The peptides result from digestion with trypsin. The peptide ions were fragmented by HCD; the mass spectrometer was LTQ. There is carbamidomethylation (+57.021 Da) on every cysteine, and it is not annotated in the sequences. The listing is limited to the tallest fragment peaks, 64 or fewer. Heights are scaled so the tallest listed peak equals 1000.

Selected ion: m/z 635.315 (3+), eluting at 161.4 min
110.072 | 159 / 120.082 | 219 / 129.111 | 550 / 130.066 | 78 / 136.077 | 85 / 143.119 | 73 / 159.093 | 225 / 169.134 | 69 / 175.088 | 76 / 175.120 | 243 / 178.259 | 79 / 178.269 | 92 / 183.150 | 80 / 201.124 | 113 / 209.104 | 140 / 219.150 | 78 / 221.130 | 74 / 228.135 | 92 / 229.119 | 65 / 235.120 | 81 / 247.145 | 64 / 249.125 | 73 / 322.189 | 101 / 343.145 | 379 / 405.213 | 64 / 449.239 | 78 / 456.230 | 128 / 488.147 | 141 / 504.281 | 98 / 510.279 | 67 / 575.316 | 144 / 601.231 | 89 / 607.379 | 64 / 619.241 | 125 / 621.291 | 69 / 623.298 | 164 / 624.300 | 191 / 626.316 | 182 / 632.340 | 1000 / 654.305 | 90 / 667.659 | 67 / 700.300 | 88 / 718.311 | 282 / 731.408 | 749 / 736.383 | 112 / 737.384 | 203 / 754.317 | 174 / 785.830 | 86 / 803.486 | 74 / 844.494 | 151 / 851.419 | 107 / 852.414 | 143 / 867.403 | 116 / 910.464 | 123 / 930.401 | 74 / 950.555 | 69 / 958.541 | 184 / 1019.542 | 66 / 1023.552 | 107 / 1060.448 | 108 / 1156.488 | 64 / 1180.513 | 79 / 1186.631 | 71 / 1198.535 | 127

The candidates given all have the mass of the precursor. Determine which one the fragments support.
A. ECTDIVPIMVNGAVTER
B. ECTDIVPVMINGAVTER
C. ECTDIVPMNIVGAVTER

Answer: C, ECTDIVPMNIVGAVTER. The number of matched b and y ions is 8 for A, 8 for B and 12 for C.

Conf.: firm
Peak assignments: 632.340 y6; 731.408 y7; 343.145 internal-PMN; 718.311 b6; 175.120 y1; 958.541 y9; 844.494 y8; 575.316 y5; 488.147 b4-H2O; 456.230 internal-PMNI; 619.241 b5; 1060.448 b9; 504.281 y4; 228.135 internal-VGA; 601.231 b5-H2O; 700.300 b6-H2O; 1186.631 y11; 405.213 y3